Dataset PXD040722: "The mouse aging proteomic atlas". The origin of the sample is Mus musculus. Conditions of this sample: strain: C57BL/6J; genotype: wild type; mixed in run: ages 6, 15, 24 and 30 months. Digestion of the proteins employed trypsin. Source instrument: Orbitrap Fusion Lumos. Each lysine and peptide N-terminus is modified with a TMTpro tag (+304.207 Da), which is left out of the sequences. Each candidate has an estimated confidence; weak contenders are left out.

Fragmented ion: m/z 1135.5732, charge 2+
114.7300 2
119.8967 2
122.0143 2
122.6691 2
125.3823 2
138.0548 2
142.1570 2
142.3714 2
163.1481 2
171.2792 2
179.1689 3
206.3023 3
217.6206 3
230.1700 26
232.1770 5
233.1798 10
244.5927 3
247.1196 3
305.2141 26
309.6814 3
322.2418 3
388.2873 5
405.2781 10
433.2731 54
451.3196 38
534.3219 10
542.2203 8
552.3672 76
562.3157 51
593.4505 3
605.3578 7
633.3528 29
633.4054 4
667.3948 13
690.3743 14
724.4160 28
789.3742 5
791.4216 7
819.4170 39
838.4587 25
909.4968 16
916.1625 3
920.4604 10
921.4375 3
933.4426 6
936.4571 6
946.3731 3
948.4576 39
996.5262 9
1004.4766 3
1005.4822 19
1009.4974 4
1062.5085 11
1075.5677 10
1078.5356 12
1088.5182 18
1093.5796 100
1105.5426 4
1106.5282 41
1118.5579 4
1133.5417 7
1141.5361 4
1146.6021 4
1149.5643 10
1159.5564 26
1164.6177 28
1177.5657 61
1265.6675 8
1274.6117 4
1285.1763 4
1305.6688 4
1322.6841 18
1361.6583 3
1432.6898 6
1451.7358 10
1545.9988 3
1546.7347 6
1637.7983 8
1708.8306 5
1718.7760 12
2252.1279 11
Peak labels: 451.3196 y1, 552.3672 y2, 667.3948 y3, 724.4160 y4, 838.4587 y5, 909.4968 y6, 996.5262 y7, 1093.5796 y8, 1164.6177 y9, 1265.6675 y10, 1322.6841 y11, 1451.7358 y12, 1637.7983 y14, 1708.8306 y15, 433.2731 b1, 562.3157 b2, 633.3528 b3, 690.3743 b4, 819.4170 b5, 948.4576 b6, 1005.4822 b7, 1106.5282 b8, 1177.5657 b9, 1274.6117 b10, 1361.6583 b11, 1432.6898 b12, 1546.7347 b13, 1718.7760 b15, 1075.5677 y8-H2O, 1146.6021 y9-H2O, 1305.6688 y11-NH3, 1088.5182 b8-H2O, 1159.5564 b9-H2O, 405.2781 a1, 534.3219 a2, 605.3578 a3, 791.4216 a5, 920.4604 a6, 1078.5356 a8, 1149.5643 a9, 542.2203 int. PSANGD, 305.2141 intact tag
Best candidate: QEAGEEGTAPSANGDTK
Probability: 99%
PTMs: only the fixed ones
Error: -0.0 ppm
Explained intensity: 84%
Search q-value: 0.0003
Order taken from the database: none